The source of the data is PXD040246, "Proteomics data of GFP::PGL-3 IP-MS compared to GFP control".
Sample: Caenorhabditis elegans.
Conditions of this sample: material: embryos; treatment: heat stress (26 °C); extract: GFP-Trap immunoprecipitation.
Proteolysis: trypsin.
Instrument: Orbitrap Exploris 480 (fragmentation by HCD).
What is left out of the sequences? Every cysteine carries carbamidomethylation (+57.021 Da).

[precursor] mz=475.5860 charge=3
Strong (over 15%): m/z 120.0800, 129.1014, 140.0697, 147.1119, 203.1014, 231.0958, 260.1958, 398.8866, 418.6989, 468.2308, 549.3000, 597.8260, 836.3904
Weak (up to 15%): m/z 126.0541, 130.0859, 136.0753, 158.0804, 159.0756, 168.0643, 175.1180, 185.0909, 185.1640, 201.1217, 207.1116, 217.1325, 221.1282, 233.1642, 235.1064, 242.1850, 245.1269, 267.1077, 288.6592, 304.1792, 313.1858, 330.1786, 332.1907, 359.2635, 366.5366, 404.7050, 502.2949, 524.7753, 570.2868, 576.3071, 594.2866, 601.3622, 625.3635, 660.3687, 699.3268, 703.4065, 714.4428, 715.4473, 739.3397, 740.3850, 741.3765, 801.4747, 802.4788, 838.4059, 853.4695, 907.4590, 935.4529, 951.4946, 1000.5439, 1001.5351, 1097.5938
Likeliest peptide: TEPPFLDEHVIK (near certain)
PTMs: none
Chemical formula: C66H101N15O20
Intensity explained: 63%
Bonds covered: 9 of 11
Protein's organism: Caenorhabditis elegans
Neutral mass: 1423.736 Da
Ion assignments: 147.1119: y1 +K, 260.1958: y2 +I, 359.2635: y3 +V, 625.3635: y5 +EH, 313.1858: y5++, 740.3850: y6 +D, 853.4695: y7 +L, 1000.5439: y8 +F, 1097.5938: y9 +P, 549.3000: y9++, 366.5366: y9+++, 597.8260: y10++ +P, 398.8866: y10+++, 231.0958: b2 +TE, 129.1014: y1-H2O, 130.0859: y1-NH3, 242.1850: y2-H2O, 304.1792: y5-H2O++, 203.1014: a2, 217.1325: internal-PF-CO, 245.1269: internal-PF, 267.1077: internal-EH, 570.2868: internal-PPFLD, 699.3268: internal-PPFLDE, 739.3397: internal-PFLDEH, 120.0800: F immonium